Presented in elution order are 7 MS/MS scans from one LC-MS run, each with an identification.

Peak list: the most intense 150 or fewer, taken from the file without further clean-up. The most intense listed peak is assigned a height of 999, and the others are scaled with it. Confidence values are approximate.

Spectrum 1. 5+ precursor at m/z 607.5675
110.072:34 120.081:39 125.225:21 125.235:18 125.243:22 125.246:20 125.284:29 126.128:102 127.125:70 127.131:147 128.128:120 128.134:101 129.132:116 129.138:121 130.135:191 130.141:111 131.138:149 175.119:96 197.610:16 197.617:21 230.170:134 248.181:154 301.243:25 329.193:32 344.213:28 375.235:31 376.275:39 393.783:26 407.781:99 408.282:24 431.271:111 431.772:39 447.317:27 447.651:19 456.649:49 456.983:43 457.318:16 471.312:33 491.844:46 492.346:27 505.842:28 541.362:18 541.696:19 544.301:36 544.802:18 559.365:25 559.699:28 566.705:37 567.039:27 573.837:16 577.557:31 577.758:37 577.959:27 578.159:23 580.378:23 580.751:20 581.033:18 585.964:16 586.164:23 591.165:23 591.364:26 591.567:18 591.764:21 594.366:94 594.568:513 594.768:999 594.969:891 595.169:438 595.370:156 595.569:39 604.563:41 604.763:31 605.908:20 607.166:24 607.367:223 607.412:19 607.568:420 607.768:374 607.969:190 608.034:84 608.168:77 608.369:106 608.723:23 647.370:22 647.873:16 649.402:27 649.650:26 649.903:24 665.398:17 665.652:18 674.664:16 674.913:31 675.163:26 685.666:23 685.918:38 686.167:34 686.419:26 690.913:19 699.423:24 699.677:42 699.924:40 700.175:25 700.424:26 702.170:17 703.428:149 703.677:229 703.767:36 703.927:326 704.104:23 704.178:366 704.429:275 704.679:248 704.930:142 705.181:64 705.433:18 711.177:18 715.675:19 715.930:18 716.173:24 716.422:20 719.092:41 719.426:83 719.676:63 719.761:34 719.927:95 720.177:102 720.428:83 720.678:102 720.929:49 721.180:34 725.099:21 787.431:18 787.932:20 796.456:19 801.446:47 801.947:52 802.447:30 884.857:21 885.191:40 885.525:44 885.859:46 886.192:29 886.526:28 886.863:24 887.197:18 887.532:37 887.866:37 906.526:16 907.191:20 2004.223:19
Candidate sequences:
#1 [TMT6plex]-NLK[TMT6plex]PVK[TMT6plex]PM[Oxidation]QFLGDK[TMT6plex]ETVR as its M+1 isotope [0.85]
Monoisotopic mass: 3031.8028 Da; Bonds covered: 9 of 17; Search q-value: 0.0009; Observed mass: 3032.801 Da (M+1 peak)
Peak labels: y1 at 175.119; y3 at 375.235; y5++ at 431.271; y8++ at 573.837; y9++ at 647.370; b1 at 344.213; b3++ at 407.781; b5++ at 505.842; b6+++ at 456.649; prec-CH4SO^5 at 594.568; prec^5 at 607.367; imm F at 120.081; whole tag at 230.170; tag reporter at 126.128; tag reporter at 127.125; tag reporter at 127.131; tag reporter at 128.128; tag reporter at 128.134; tag reporter at 129.132; tag reporter at 129.138; tag reporter at 130.135; tag reporter at 130.141; tag reporter at 131.138; b3++ isotope at 408.282; y5++ isotope at 431.772; b6+++ isotope at 456.983; b6+++ 2nd isotope at 457.318; prec-CH4SO^5 isotope at 594.768; prec-CH4SO^5 2nd isotope at 594.969; prec-CH4SO^5 3rd isotope at 595.169; prec^5 isotope at 607.568; prec^5 2nd isotope at 607.768; prec^5 3rd isotope at 607.969; y9++ isotope at 647.873

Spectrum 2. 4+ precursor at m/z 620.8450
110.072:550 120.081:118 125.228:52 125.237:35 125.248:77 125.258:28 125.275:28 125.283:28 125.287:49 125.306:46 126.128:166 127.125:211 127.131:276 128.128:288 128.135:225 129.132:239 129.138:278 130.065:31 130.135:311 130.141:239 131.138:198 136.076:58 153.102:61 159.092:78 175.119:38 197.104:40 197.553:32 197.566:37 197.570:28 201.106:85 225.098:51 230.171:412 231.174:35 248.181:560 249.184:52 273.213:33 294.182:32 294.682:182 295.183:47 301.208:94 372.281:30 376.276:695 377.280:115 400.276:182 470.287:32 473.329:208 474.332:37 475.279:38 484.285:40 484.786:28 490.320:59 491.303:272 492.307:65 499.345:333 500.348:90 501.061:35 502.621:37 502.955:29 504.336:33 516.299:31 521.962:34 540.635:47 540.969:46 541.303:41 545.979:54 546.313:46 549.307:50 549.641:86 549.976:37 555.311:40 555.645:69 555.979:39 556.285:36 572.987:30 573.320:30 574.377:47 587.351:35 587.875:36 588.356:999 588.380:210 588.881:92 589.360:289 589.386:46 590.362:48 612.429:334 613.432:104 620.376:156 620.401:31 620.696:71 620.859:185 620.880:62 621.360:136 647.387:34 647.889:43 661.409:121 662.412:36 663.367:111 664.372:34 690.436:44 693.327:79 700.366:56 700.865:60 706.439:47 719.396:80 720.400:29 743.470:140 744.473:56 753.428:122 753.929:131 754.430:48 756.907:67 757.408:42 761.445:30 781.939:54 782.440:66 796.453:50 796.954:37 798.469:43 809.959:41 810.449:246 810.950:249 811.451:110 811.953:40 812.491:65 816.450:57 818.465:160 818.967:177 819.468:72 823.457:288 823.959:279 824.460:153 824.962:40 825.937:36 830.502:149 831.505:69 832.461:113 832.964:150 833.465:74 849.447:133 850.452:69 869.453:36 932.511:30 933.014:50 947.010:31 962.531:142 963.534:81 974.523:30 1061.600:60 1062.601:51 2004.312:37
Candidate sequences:
#1 [TMT6plex]-AVVLMSHLGRPDGTPMPDK[TMT6plex] as its M+1 isotope [0.99]
Monoisotopic mass: 2478.3493 Da; Bonds covered: 16 of 18; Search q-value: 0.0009; Observed mass: 2479.351 Da (M+1 peak)
Peak labels: y1 at 376.276; y2 at 491.303; y3 at 588.356; y3++ at 294.682; y4 at 719.396; y5 at 816.450; y7 at 974.523; y11++ at 700.366; y12++ at 756.907; b1 at 301.208; b2 at 400.276; b3 at 499.345; b4 at 612.429; b5 at 743.470; b6 at 830.502; b7++ at 484.285; b10++ at 647.387; b12++ at 753.428; b12+++ at 502.621; b13++ at 781.939; b14++ at 832.461; b14+++ at 555.311; b6-H2O at 812.491; b7-H2O++ at 475.279; b14-H2O++ at 823.457; a1 at 273.213; a2 at 372.281; internal SH-CO at 197.104; internal SH at 225.098; imm H at 110.072; whole tag at 230.171; tag reporter at 126.128; tag reporter at 127.125; tag reporter at 127.131; tag reporter at 128.128; tag reporter at 128.135; tag reporter at 129.132; tag reporter at 129.138; tag reporter at 130.135; tag reporter at 130.141; tag reporter at 131.138; whole tag isotope at 231.174; y3++ isotope at 295.183; y1 isotope at 377.280; b7++ isotope at 484.786; y2 isotope at 492.307; b3 isotope at 500.348; b12+++ isotope at 502.955; b14+++ isotope at 555.645; b14+++ 2nd isotope at 555.979; y3 isotope at 589.360; y3 2nd isotope at 590.362; b4 isotope at 613.432; b10++ isotope at 647.889; y11++ isotope at 700.865; y4 isotope at 720.400; b5 isotope at 744.473; b12++ isotope at 753.929; b12++ 2nd isotope at 754.430; y12++ isotope at 757.408; b13++ isotope at 782.440; b14-H2O++ isotope at 823.959; b14-H2O++ 2nd isotope at 824.460; b14-H2O++ 3rd isotope at 824.962; b6 isotope at 831.505; b14++ isotope at 832.964; b14++ 2nd isotope at 833.465

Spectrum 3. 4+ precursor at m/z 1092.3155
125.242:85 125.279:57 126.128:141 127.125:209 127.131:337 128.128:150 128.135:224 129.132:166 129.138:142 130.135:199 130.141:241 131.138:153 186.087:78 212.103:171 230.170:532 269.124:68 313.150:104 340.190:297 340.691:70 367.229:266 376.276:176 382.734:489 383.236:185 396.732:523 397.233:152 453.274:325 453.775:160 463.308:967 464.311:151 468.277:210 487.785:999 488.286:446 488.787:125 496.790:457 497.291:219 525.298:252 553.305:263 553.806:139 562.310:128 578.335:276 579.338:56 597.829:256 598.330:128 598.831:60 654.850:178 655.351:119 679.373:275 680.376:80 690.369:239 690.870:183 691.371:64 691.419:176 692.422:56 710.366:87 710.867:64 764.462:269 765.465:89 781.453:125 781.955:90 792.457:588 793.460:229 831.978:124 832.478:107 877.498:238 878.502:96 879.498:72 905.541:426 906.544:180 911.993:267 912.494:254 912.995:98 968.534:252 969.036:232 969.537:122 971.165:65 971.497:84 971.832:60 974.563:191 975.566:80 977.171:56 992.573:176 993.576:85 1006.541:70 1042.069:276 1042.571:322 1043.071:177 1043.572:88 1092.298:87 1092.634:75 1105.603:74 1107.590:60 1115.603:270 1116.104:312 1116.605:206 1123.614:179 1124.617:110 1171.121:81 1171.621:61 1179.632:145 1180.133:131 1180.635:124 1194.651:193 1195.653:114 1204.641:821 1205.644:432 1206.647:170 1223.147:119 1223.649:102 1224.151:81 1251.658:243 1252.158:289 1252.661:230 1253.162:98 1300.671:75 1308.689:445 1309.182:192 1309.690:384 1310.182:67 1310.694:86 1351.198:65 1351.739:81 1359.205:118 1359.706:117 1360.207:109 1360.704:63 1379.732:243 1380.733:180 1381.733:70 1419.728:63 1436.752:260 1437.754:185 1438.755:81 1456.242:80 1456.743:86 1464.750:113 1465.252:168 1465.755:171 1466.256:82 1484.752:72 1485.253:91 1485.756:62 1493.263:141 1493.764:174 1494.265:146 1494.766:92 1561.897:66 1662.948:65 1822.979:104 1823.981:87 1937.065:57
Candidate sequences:
#1 [TMT6plex]-HTGPGILSMANAGPNTNGSQFFLC[Carbamidomethyl]TK[TMT6plex]PTEWLDSK[TMT6plex] as its M+2 isotope [0.90]
Monoisotopic mass: 4363.2338 Da; Bonds covered: 30 of 33; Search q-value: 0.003; Observed mass: 4365.233 Da (M+2 peak)
Peak labels: y1 at 376.276; y2 at 463.308; y3 at 578.335; y4 at 691.419; y5 at 877.498; y6 at 1006.541; y7 at 1107.590; y8 at 1204.641; y9 at 1561.897; y9++ at 781.453; y10 at 1662.948; y10++ at 831.978; y11 at 1822.979; y11++ at 911.993; y12++ at 968.534; y13++ at 1042.069; y14++ at 1115.603; y15++ at 1179.632; y16++ at 1223.147; y17++ at 1251.658; y19++ at 1359.205; y21++ at 1464.750; y22++ at 1493.263; b1 at 367.229; b2 at 468.277; b3 at 525.298; b5 at 679.373; b5++ at 340.190; b6 at 792.457; b6++ at 396.732; b7 at 905.541; b7++ at 453.274; b8 at 992.573; b8++ at 496.790; b9 at 1123.614; b9++ at 562.310; b10 at 1194.651; b10++ at 597.829; b11 at 1308.689; b11++ at 654.850; b12 at 1379.732; b12++ at 690.369; b13 at 1436.752; y15-NH3++ at 1171.121; y21-NH3++ at 1456.242; y22-NH3++ at 1484.752; b8-H2O at 974.563; b8-H2O++ at 487.785; b9-H2O at 1105.603; b9-H2O++ at 553.305; b13-NH3 at 1419.728; b13-NH3++ at 710.366; a6 at 764.462; a12 at 1351.739; internal AN at 186.087; internal PN at 212.103; internal GPN at 269.124; internal PNT at 313.150; whole tag at 230.170; tag reporter at 126.128; tag reporter at 127.125; tag reporter at 127.131; tag reporter at 128.128; tag reporter at 128.135; tag reporter at 129.132; tag reporter at 129.138; tag reporter at 130.135; tag reporter at 130.141; tag reporter at 131.138; b5++ isotope at 340.691; b6++ isotope at 397.233; b7++ isotope at 453.775; y2 isotope at 464.311; b8-H2O++ isotope at 488.286; b8-H2O++ 2nd isotope at 488.787; b8++ isotope at 497.291; b9-H2O++ isotope at 553.806; y3 isotope at 579.338; b10++ isotope at 598.330; b10++ 2nd isotope at 598.831; b11++ isotope at 655.351; b5 isotope at 680.376; b12++ isotope at 690.870; b12++ 2nd isotope at 691.371; y4 isotope at 692.422; b13-NH3++ isotope at 710.867; a6 isotope at 765.465; y9++ isotope at 781.955; b6 isotope at 793.460; y10++ isotope at 832.478; y5 isotope at 878.502; b7 isotope at 906.544; y11++ isotope at 912.494; y11++ 2nd isotope at 912.995; y12++ isotope at 969.036; y12++ 2nd isotope at 969.537; b8-H2O isotope at 975.566; b8 isotope at 993.576; y13++ isotope at 1042.571; y13++ 2nd isotope at 1043.071; y13++ 3rd isotope at 1043.572; y14++ isotope at 1116.104; y14++ 2nd isotope at 1116.605; b9 isotope at 1124.617; y15-NH3++ isotope at 1171.621; y15++ isotope at 1180.133; y15++ 2nd isotope at 1180.635; b10 isotope at 1195.653; y8 isotope at 1205.644; y8 2nd isotope at 1206.647; y16++ isotope at 1223.649; y16++ 2nd isotope at 1224.151; y17++ isotope at 1252.158; y17++ 2nd isotope at 1252.661; y17++ 3rd isotope at 1253.162; b11 isotope at 1309.690; b11 2nd isotope at 1310.694; y19++ isotope at 1359.706; y19++ 2nd isotope at 1360.207; y19++ 3rd isotope at 1360.704; b12 isotope at 1380.733; b12 2nd isotope at 1381.733; b13 isotope at 1437.754; b13 2nd isotope at 1438.755; y21-NH3++ isotope at 1456.743; y21++ isotope at 1465.252; y21++ 2nd isotope at 1465.755; y21++ 3rd isotope at 1466.256; y22-NH3++ isotope at 1485.253; y22-NH3++ 2nd isotope at 1485.756; y22++ isotope at 1493.764; y22++ 2nd isotope at 1494.265; y22++ 3rd isotope at 1494.766; y11 isotope at 1823.981

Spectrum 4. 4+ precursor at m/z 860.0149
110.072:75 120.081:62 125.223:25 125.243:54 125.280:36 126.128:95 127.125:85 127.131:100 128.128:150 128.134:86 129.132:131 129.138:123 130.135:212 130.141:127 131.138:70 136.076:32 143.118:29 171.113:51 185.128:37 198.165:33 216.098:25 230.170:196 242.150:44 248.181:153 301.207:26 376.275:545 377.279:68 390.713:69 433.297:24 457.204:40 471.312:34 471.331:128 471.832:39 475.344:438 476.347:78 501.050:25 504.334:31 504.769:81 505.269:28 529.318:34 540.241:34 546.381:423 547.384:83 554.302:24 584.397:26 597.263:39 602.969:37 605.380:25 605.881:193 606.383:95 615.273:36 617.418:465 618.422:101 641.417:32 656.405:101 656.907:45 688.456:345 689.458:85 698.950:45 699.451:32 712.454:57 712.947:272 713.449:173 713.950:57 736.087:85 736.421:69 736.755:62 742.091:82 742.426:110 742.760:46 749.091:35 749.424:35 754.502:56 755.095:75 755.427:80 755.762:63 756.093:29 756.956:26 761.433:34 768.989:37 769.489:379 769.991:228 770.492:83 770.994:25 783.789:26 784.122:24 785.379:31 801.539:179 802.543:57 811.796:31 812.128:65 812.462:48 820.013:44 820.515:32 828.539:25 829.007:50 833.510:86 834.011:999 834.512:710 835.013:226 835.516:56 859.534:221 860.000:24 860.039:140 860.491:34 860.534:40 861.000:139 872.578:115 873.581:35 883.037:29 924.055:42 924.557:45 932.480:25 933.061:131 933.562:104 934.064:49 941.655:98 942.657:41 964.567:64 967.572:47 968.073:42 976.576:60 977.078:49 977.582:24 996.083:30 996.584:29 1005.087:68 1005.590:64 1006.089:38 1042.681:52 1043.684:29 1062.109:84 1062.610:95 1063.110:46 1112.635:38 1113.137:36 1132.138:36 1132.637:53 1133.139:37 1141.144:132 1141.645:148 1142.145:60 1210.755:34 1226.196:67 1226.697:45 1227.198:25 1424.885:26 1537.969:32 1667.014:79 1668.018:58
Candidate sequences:
#1 [TMT6plex]-AGLLK[TMT6plex]PGDTIIEPTSGNTGIGLALAAAVK[TMT6plex] as its M+1 isotope [0.99]
Monoisotopic mass: 3435.0321 Da; Bonds covered: 24 of 28; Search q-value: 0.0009; Observed mass: 3436.030 Da (M+1 peak)
Peak labels: y1 at 376.275; y2 at 475.344; y3 at 546.381; y4 at 617.418; y5 at 688.456; y6 at 801.539; y7 at 872.578; y9 at 1042.681; b1 at 301.207; b3 at 471.312; b4 at 584.397; b5 at 941.655; b5++ at 471.331; b8 at 1210.755; b8++ at 605.881; b9++ at 656.405; b10 at 1424.885; b10++ at 712.947; b11 at 1537.969; b11++ at 769.489; b12 at 1667.014; b12++ at 834.011; b14++ at 933.061; b15++ at 976.576; b16++ at 1005.087; b17++ at 1062.109; b18++ at 1112.635; b19++ at 1141.144; b21++ at 1226.196; b14-H2O++ at 924.055; b15-H2O++ at 967.572; b16-H2O++ at 996.083; b19-H2O++ at 1132.138; internal GL-CO at 143.118; internal GL at 171.113; internal LA at 185.128; internal NT at 216.098; internal GLA at 242.150; internal PTSGN at 457.204; whole tag at 230.170; tag reporter at 126.128; tag reporter at 127.125; tag reporter at 127.131; tag reporter at 128.128; tag reporter at 128.134; tag reporter at 129.132; tag reporter at 129.138; tag reporter at 130.135; tag reporter at 130.141; tag reporter at 131.138; y1 isotope at 377.279; b5++ isotope at 471.832; y2 isotope at 476.347; y3 isotope at 547.384; b8++ isotope at 606.383; y4 isotope at 618.422; b9++ isotope at 656.907; y5 isotope at 689.458; b10++ isotope at 713.449; b10++ 2nd isotope at 713.950; b11++ isotope at 769.991; b11++ 2nd isotope at 770.492; b11++ 3rd isotope at 770.994; y6 isotope at 802.543; b12++ isotope at 834.512; b12++ 2nd isotope at 835.013; b12++ 3rd isotope at 835.516; y7 isotope at 873.581; b14-H2O++ isotope at 924.557; b14++ isotope at 933.562; b14++ 2nd isotope at 934.064; b5 isotope at 942.657; b15-H2O++ isotope at 968.073; b15++ isotope at 977.078; b15++ 2nd isotope at 977.582; b16-H2O++ isotope at 996.584; b16++ isotope at 1005.590; b16++ 2nd isotope at 1006.089; y9 isotope at 1043.684; b17++ isotope at 1062.610; b17++ 2nd isotope at 1063.110; b18++ isotope at 1113.137; b19-H2O++ isotope at 1132.637; b19-H2O++ 2nd isotope at 1133.139; b19++ isotope at 1141.645; b19++ 2nd isotope at 1142.145; b21++ isotope at 1226.697; b21++ 2nd isotope at 1227.198; b12 isotope at 1668.018

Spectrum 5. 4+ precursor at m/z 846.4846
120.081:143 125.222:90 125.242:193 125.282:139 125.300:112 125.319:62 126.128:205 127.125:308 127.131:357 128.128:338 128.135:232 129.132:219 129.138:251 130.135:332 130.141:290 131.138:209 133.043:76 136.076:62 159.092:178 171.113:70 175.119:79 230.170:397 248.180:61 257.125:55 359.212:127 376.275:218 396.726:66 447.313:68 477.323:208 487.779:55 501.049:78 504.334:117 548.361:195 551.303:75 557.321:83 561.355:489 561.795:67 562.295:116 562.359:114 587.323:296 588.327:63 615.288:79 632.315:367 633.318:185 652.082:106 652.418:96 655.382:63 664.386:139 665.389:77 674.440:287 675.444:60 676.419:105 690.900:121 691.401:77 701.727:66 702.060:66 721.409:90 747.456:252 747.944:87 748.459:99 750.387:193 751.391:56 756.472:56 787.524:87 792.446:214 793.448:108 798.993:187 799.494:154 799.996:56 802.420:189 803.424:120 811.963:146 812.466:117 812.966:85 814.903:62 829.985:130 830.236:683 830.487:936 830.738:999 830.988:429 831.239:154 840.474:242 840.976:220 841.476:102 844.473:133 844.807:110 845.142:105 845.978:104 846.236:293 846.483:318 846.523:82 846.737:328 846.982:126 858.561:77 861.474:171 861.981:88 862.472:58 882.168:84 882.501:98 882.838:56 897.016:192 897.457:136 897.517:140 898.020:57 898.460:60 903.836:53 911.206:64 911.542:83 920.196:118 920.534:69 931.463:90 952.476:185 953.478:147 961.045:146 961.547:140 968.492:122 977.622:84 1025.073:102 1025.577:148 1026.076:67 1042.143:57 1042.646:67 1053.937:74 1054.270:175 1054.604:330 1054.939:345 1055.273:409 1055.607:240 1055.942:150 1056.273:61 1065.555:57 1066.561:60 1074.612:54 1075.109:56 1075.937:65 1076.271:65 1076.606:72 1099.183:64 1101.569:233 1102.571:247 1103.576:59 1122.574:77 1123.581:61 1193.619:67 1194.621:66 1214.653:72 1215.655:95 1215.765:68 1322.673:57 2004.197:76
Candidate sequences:
#1 [TMT6plex]-ELDYFAM[Oxidation]ALEK[TMT6plex]PQRPFLAILGGAK[TMT6plex] as its M+1 isotope [0.99]
Monoisotopic mass: 3380.9139 Da; Bonds covered: 17 of 23; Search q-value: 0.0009; Observed mass: 3381.909 Da (M+1 peak)
Peak labels: y1 at 376.275; y2 at 447.313; y3 at 504.334; y4 at 561.355; y5 at 674.440; y6 at 787.524; y7 at 858.561; y10 at 1215.765; y13++ at 798.993; y14++ at 977.622; y14+++ at 652.082; y15++ at 1042.143; y17+++ at 756.472; b1 at 359.212; b3 at 587.323; b4 at 750.387; b5 at 897.457; b6 at 968.492; prec-CH4SO++++ at 830.236; prec++++ at 846.236; imm F at 120.081; imm Y at 136.076; whole tag at 230.170; tag reporter at 126.128; tag reporter at 127.125; tag reporter at 127.131; tag reporter at 128.128; tag reporter at 128.135; tag reporter at 129.132; tag reporter at 129.138; tag reporter at 130.135; tag reporter at 130.141; tag reporter at 131.138; y4 isotope at 562.359; b3 isotope at 588.327; y14+++ isotope at 652.418; y5 isotope at 675.444; b4 isotope at 751.391; y13++ isotope at 799.494; y13++ 2nd isotope at 799.996; prec-CH4SO++++ isotope at 830.487; prec-CH4SO++++ 2nd isotope at 830.738; prec-CH4SO++++ 3rd isotope at 830.988; prec++++ isotope at 846.483; prec++++ 2nd isotope at 846.737; prec++++ 3rd isotope at 846.982; b5 isotope at 898.460; y15++ isotope at 1042.646

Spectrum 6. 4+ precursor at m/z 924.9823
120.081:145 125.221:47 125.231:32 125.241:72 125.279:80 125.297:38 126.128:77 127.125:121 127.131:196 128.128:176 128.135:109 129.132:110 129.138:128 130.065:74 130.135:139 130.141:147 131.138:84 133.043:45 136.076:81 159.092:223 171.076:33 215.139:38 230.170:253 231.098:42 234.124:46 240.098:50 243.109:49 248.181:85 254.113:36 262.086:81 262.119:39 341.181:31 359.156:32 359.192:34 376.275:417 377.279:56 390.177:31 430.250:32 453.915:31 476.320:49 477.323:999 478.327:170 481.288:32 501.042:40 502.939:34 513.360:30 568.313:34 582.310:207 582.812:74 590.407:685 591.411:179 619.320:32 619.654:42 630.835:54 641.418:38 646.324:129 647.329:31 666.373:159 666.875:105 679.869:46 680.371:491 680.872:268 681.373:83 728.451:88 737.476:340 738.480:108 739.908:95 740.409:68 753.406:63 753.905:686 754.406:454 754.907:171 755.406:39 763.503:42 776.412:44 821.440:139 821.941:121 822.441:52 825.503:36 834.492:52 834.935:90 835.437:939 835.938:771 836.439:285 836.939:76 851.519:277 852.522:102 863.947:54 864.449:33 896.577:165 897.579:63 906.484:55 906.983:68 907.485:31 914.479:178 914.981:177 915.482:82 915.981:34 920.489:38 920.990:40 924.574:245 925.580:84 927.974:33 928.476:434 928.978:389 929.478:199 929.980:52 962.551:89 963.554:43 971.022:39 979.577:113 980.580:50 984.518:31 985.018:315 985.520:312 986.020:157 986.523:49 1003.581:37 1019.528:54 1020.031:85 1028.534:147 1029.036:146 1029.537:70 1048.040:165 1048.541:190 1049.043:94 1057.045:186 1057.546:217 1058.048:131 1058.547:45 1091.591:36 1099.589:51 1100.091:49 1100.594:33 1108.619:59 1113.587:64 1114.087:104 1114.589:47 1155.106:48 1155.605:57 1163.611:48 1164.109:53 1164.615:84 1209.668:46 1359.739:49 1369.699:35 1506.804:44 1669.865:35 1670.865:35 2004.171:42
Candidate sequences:
#1 [TMT6plex]-AETDK[TMT6plex]C[Carbamidomethyl]PVFYWLSGLTC[Carbamidomethyl]TEQNFITK[TMT6plex] as its M+1 isotope [0.99]
Monoisotopic mass: 3694.8984 Da; Bonds covered: 22 of 24; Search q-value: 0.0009; Observed mass: 3695.900 Da (M+1 peak)
Peak labels: y1 at 376.275; y2 at 477.323; y3 at 590.407; y4 at 737.476; y5 at 851.519; y6 at 979.577; y7 at 1108.619; y8 at 1209.668; y9 at 1369.699; b2 at 430.250; b4 at 646.324; b5 at 1003.581; b6 at 1163.611; b6++ at 582.310; b7++ at 630.835; b8 at 1359.739; b8++ at 680.371; b9 at 1506.804; b9++ at 753.905; b10 at 1669.865; b10++ at 835.437; b11++ at 928.476; b12++ at 985.018; b13++ at 1028.534; b14++ at 1057.045; b15++ at 1113.587; y5-NH3 at 834.492; y6-NH3 at 962.551; y6-H2O++ at 481.288; y7-NH3 at 1091.591; b13-H2O++ at 1019.528; b14-H2O++ at 1048.040; b16-H2O++ at 1155.106; internal LT at 215.139; internal ET at 231.098; internal NF-CO at 234.124; internal QN at 243.109; internal TC[Carbamidomethyl] at 262.086; internal NF at 262.119; internal TEQ at 359.156; internal SGLT at 359.192; internal QNF at 390.177; imm F at 120.081; imm C(cam) at 133.043; imm Y at 136.076; imm W at 159.092; whole tag at 230.170; tag reporter at 126.128; tag reporter at 127.125; tag reporter at 127.131; tag reporter at 128.128; tag reporter at 128.135; tag reporter at 129.132; tag reporter at 129.138; tag reporter at 130.135; tag reporter at 130.141; tag reporter at 131.138; y1 isotope at 377.279; y2 isotope at 478.327; b6++ isotope at 582.812; y3 isotope at 591.411; b4 isotope at 647.329; b8++ isotope at 680.872; b8++ 2nd isotope at 681.373; y4 isotope at 738.480; b9++ isotope at 754.406; b9++ 2nd isotope at 754.907; b9++ 3rd isotope at 755.406; b10++ isotope at 835.938; b10++ 2nd isotope at 836.439; b10++ 3rd isotope at 836.939; y5 isotope at 852.522; b11++ isotope at 928.978; b11++ 2nd isotope at 929.478; b11++ 3rd isotope at 929.980; y6-NH3 isotope at 963.554; y6 isotope at 980.580; b12++ isotope at 985.520; b12++ 2nd isotope at 986.020; b12++ 3rd isotope at 986.523; b13-H2O++ isotope at 1020.031; b13++ isotope at 1029.036; b13++ 2nd isotope at 1029.537; b14-H2O++ isotope at 1048.541; b14-H2O++ 2nd isotope at 1049.043; b14++ isotope at 1057.546; b14++ 2nd isotope at 1058.048; b14++ 3rd isotope at 1058.547; b15++ isotope at 1114.087; b15++ 2nd isotope at 1114.589; b16-H2O++ isotope at 1155.605; b6 isotope at 1164.615; b10 isotope at 1670.865

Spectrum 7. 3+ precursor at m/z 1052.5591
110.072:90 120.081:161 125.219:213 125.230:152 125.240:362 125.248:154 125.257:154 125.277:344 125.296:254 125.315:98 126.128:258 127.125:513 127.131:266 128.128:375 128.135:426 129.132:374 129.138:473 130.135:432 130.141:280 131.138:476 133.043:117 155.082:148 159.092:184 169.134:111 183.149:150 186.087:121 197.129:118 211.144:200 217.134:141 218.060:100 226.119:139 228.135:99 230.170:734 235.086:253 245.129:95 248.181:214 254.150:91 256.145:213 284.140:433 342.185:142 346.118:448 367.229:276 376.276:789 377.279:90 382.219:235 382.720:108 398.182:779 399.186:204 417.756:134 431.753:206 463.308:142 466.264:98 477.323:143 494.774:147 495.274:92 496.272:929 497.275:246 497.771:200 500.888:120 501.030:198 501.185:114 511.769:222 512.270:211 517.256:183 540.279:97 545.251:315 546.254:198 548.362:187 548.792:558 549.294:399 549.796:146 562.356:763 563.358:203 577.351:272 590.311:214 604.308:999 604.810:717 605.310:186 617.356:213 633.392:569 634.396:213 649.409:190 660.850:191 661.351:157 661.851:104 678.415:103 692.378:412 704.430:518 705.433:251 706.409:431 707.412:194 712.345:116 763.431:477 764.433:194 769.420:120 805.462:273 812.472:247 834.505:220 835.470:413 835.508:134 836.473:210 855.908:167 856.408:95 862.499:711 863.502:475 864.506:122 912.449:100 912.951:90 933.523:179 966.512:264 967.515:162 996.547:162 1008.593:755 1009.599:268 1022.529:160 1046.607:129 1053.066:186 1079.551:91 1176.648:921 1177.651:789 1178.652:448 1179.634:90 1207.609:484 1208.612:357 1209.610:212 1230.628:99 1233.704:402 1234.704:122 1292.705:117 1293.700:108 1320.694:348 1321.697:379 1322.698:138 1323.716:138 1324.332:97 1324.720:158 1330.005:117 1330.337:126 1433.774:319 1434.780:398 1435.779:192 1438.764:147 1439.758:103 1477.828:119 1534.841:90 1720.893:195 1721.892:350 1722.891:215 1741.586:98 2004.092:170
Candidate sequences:
#1 [TMT6plex]-HEPIGVC[Carbamidomethyl]GQIIPWNFPLMMAAWK[TMT6plex] as its M+2 isotope [0.85]
#2 [TMT6plex]-HEPIGVC[Carbamidomethyl]GQIIPWN[Deamidated]FPLMMAAWK[TMT6plex] as its M+1 isotope [0.15]
Monoisotopic mass: 3152.6532 Da; Bonds covered: 18 of 22; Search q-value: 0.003; Observed mass: 3154.655 Da (M+2 peak)
Peak labels (first sequence): y1 at 376.276; y2 at 562.356; y3 at 633.392; y4 at 704.430; y5 at 835.470; y6 at 966.512; y8 at 1176.648; y9 at 1323.716; y12 at 1720.893; b1 at 367.229; b2 at 496.272; b4 at 706.409; b5 at 763.431; b5++ at 382.219; b6 at 862.499; b6++ at 431.753; b7 at 1022.529; b7++ at 511.769; b8 at 1079.551; b8++ at 540.279; b9 at 1207.609; b9++ at 604.308; b10 at 1320.694; b10++ at 660.850; b11 at 1433.774; a4 at 678.415; a6 at 834.505; a10 at 1292.705; internal PI-CO at 183.149; internal GQ at 186.087; internal PI at 211.144; internal FP-CO at 217.134; internal C[Carbamidomethyl]G at 218.060; internal FP at 245.129; internal PW-CO at 256.145; internal PW at 284.140; internal PLM at 342.185; internal C[Carbamidomethyl]GQ at 346.118; internal PWN at 398.182; internal PWNF at 545.251; imm H at 110.072; imm F at 120.081; imm C(cam) at 133.043; imm W at 159.092; whole tag at 230.170; tag reporter at 126.128; tag reporter at 127.125; tag reporter at 127.131; tag reporter at 128.128; tag reporter at 128.135; tag reporter at 129.132; tag reporter at 129.138; tag reporter at 130.135; tag reporter at 130.141; tag reporter at 131.138; y1 isotope at 377.279; b5++ isotope at 382.720; internal PWN isotope at 399.186; b2 isotope at 497.275; b7++ isotope at 512.270; internal PWNF isotope at 546.254; y2 isotope at 563.358; b9++ isotope at 604.810; b9++ 2nd isotope at 605.310; y3 isotope at 634.396; b10++ isotope at 661.351; b10++ 2nd isotope at 661.851; y4 isotope at 705.433; b4 isotope at 707.412; b5 isotope at 764.433; a6 isotope at 835.508; y5 isotope at 836.473; b6 isotope at 863.502; b6 2nd isotope at 864.506; y6 isotope at 967.515; y8 isotope at 1177.651; y8 2nd isotope at 1178.652; b9 isotope at 1208.612; b9 2nd isotope at 1209.610; a10 isotope at 1293.700; b10 isotope at 1321.697; b10 2nd isotope at 1322.698; y9 isotope at 1324.720; b11 isotope at 1434.780; b11 2nd isotope at 1435.779; y12 isotope at 1721.892; y12 2nd isotope at 1722.891

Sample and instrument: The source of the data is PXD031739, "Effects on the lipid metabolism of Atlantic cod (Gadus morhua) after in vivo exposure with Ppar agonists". The sample analysed here came from Gadus morhua. Sample details: material: liver. Digest: trypsin. Instrument = Q Exactive; fragmentation = HCD.